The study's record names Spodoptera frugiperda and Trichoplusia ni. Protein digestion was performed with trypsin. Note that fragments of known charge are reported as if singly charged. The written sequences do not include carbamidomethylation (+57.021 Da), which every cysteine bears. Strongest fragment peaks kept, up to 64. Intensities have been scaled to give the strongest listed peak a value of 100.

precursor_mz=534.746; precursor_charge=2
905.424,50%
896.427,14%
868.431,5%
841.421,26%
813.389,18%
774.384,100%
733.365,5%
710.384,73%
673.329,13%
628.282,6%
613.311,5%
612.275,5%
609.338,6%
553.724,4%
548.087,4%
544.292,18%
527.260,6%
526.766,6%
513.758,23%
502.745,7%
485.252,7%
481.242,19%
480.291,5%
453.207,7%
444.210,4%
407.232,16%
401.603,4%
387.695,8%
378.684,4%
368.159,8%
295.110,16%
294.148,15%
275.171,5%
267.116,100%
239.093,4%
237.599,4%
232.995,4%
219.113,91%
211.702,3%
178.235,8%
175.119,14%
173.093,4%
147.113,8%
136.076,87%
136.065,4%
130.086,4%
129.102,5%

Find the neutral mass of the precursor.
By the relation M = (m/z − 1.00728) × 2, M is 1067.477 Da.

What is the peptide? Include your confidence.
YMTEHLM(ox)K
Conf.: almost certain

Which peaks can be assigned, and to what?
{"147.113": "y1", "294.148": "y2", "407.232": "y3", "544.292": "y4", "673.329": "y5", "774.384": "y6", "387.695": "y6^2+", "905.424": "y7", "453.207": "y7^2+", "295.110": "b2", "129.102": "y1-H2O", "130.086": "y1-NH3", "480.291": "y4-CH4SO", "527.260": "y4-NH3", "609.338": "y5-CH4SO", "710.384": "y6-CH4SO", "378.684": "y6-H2O^2+", "841.421": "y7-CH4SO", "444.210": "y7-H2O^2+", "267.116": "a2", "368.159": "a3", "502.745": "precursor-CH4SO^2+", "481.242": "TEHL internal", "136.076": "Y immonium"}

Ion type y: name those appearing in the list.
y1, y2, y3, y4, y5, y6 and y7.